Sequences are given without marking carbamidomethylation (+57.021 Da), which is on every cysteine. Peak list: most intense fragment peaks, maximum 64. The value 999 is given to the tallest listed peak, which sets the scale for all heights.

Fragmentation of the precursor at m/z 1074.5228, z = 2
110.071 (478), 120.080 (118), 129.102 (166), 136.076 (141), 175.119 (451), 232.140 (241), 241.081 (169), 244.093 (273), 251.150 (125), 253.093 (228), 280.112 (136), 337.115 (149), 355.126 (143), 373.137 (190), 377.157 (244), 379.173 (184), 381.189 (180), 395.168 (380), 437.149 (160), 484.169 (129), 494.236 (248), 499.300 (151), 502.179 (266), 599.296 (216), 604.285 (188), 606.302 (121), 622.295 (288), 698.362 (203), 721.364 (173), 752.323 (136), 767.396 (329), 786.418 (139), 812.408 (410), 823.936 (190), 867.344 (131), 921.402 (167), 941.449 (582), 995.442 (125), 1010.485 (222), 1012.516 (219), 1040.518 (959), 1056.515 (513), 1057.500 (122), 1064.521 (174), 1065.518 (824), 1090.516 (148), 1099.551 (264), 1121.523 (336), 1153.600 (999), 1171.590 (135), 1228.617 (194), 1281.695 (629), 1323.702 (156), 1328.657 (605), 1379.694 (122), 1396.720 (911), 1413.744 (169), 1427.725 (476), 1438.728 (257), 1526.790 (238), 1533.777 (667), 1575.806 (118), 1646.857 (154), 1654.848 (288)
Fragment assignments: {"y1 +R": 175.119, "y4 +NYF": 599.296, "y5 +V": 698.362, "y6 +N": 812.408, "y7 +E": 941.449, "y8 +V": 1040.518, "y9 +L": 1153.600, "y10 +K": 1281.695, "y11 +D": 1396.720, "y12 +H": 1533.777, "y12++": 767.396, "y13 +L": 1646.857, "y13++": 823.936, "b3 +(ac)-ESN": 373.137, "b4 +E": 502.179, "b6 +LH": 752.323, "b7 +D": 867.344, "b8 +K": 995.442, "y11-NH3": 1379.694, "b2-H2O": 241.081, "b3-H2O": 355.126, "b4-H2O": 484.169, "b9-H2O": 1090.516, "p-H2O++": 1065.518, "internal NE": 244.093, "internal LH": 251.150, "internal HD": 253.093, "internal HDK": 381.189, "internal NELH": 494.236, "immonium H": 110.071, "immonium F": 120.080, "immonium Y": 136.076}
Best match: (ac)-ESNELHDKLVENVNYFR
Reliability: 0.80
Other possibilities: none of these (0.20)
Neutral mass: 2147.031 Da

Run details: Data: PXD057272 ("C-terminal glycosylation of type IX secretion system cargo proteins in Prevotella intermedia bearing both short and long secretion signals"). The origin of the sample is Prevotella intermedia ATCC 25611 = DSM 20706. The proteins underwent trypsin digestion. Measured on Orbitrap Fusion Lumos.